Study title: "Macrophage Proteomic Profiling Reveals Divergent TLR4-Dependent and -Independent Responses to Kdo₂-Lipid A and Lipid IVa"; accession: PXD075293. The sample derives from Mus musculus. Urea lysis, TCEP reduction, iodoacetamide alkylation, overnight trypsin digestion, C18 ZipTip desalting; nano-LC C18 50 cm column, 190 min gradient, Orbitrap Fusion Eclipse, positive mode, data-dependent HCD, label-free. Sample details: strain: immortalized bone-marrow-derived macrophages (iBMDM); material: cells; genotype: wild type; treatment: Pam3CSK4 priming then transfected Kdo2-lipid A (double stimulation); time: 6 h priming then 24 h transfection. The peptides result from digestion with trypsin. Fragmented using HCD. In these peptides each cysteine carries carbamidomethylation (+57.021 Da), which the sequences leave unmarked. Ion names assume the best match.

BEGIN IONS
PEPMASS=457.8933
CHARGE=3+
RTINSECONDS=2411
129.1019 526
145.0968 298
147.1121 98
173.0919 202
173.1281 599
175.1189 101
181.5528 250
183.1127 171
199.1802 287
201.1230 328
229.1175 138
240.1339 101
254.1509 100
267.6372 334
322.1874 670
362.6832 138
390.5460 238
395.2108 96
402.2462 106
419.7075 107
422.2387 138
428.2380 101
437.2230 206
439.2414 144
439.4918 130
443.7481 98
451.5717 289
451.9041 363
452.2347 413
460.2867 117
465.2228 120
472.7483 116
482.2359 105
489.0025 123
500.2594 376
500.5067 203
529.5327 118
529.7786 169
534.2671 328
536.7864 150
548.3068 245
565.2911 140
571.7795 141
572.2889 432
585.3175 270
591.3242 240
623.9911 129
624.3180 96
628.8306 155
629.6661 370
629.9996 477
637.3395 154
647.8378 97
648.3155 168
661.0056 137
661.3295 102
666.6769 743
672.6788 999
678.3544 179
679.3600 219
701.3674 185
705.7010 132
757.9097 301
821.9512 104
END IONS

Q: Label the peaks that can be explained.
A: 322.1874 is y2, 267.6372 is y4(2+), 534.2671 is y4, 173.0919 is b3(2+), 648.3155 is y5, 362.6832 is b6(2+), 419.7075 is b7(2+), 482.2359 is b4, 175.1189 is y1

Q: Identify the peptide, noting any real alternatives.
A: TKDHLENPDFR (0.99)